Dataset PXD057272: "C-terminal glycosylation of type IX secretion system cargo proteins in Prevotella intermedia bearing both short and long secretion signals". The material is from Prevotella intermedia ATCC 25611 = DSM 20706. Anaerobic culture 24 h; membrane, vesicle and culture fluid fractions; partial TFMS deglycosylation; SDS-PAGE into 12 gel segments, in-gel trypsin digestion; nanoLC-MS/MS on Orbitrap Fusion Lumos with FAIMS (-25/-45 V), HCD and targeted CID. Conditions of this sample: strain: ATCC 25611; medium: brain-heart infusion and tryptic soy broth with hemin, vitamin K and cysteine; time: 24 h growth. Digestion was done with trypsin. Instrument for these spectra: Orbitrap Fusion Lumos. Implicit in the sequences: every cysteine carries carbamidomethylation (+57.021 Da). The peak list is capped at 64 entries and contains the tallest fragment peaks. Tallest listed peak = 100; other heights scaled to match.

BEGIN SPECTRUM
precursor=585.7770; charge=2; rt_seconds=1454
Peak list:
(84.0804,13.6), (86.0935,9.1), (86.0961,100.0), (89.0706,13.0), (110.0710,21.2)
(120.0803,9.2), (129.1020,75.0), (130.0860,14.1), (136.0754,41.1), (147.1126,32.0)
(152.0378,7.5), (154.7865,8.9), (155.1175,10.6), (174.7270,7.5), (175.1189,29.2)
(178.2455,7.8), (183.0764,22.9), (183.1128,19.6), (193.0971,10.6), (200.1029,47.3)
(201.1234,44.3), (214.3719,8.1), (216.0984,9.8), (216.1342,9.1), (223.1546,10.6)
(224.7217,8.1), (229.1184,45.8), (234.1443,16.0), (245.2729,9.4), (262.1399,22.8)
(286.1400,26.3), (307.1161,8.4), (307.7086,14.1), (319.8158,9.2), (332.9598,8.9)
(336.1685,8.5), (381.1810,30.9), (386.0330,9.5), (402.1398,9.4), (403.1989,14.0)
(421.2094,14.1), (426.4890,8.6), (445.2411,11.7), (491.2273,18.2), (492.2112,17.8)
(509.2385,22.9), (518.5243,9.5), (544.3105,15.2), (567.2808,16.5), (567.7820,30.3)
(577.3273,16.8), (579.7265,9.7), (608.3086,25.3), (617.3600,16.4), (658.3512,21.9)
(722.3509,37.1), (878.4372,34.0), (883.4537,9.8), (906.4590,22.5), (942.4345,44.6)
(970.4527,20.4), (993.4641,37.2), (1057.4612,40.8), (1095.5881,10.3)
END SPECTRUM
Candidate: IDGYNVQM[+15.9949]SK
Assignment confidence: 99%
Could also be: none found
Mods: oxidation on M8
Chemical formula: C49H79N13O18S
Theoretical neutral mass: 1169.5387 Da
Matched intensity: 58%
Measured neutral mass: 1169.539 Da
Order not shown by the fragments: none
Labelled peaks: 84.0804: K-NH3 immonium, 86.0961: L/I immonium, 129.1020: y1-H2O, 130.0860: y1-NH3, 136.0754: Y immonium, 147.1126: y1, 201.1234: a2, 216.1342: y2-H2O, 229.1184: b2, 234.1443: y2, 286.1400: b3, 381.1810: y3, 445.2411: y4-CH4SO, 491.2273: y4-H2O, 492.2112: y4-NH3, 509.2385: y4, 544.3105: y5-CH4SO, 608.3086: y5, 658.3512: y6-CH4SO, 722.3509: y6, 878.4372: y8-CH4SO, 942.4345: y8, 993.4641: y9-CH4SO, 1057.4612: y9